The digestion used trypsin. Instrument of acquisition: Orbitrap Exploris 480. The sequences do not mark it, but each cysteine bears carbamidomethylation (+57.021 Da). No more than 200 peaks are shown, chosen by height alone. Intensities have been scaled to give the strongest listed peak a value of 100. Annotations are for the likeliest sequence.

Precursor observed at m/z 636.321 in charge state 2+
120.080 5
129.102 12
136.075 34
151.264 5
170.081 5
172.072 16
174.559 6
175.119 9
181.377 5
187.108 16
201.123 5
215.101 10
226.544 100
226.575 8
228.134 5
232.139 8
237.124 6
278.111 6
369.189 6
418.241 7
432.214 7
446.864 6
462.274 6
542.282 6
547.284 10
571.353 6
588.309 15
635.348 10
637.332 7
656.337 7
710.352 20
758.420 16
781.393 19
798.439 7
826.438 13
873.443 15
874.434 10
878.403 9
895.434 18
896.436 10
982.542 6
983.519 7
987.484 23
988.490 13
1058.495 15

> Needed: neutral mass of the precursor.
With 1.00728 as the proton mass, (m/z − 1.00728) × 2 = 1270.627 Da.

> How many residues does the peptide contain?
Length: 12 residues.

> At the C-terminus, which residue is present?
It is arginine (R).

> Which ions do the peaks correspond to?
175.119 (y1+), 232.139 (y2+), 588.309 (y5+), 758.420 (y7+), 873.443 (y8+), 987.484 (y9+), 172.072 (b2+), 988.490 (y9+ iso1)

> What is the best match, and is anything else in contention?
GNINDGINELGR, 0.99

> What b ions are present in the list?
b2.

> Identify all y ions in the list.
y1, y2, y5, y7, y8 and y9.